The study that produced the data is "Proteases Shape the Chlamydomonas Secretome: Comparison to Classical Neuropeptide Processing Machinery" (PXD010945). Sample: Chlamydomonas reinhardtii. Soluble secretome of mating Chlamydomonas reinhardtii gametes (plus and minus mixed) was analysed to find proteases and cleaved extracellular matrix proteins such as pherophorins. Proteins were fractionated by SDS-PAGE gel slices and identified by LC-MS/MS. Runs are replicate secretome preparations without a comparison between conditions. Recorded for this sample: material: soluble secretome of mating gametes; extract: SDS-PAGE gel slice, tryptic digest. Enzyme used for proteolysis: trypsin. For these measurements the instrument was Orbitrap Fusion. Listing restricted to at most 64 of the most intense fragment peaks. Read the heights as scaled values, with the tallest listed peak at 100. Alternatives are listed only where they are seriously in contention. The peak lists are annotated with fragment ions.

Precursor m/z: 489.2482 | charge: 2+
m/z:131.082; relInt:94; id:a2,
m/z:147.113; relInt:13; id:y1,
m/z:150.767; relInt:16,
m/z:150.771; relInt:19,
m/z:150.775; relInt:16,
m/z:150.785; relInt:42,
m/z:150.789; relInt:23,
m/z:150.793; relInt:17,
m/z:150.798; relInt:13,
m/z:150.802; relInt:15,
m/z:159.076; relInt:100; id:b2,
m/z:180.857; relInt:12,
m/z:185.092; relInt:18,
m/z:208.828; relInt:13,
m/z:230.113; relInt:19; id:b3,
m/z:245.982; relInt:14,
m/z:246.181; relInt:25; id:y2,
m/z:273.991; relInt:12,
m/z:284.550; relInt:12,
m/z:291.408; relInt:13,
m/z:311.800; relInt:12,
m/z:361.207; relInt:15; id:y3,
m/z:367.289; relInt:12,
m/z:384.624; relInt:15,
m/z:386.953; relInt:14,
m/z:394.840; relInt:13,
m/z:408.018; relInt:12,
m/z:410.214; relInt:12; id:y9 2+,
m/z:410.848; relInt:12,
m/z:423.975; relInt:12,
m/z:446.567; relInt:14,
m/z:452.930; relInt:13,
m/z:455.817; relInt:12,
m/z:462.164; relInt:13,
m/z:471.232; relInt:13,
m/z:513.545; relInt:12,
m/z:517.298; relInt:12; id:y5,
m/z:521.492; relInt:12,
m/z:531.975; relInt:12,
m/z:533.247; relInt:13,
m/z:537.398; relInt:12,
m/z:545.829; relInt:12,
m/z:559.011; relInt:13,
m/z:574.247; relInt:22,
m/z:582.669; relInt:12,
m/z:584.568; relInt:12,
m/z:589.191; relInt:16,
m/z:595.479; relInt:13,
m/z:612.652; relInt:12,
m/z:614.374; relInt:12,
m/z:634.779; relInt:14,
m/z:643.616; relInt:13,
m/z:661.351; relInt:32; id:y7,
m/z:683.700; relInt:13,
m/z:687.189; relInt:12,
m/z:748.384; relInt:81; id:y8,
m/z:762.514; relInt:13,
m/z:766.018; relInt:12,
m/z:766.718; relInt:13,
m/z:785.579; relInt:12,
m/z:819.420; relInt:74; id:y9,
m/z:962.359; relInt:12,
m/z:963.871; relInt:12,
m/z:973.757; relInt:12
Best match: SAASGSGVDVK
Estimated confidence: very strong, 99%
PTMs: none | Molecular formula: C39H68N12O17 | Monoisotopic mass: 976.4825 Da | Bonds covered: 7 of 10 | Protein: Uncharacterized protein (CHLRE_11g478800v5, A0A2K3D8I4) | Protein positions: 653-663 | Taxon: Chlamydomonas reinhardtii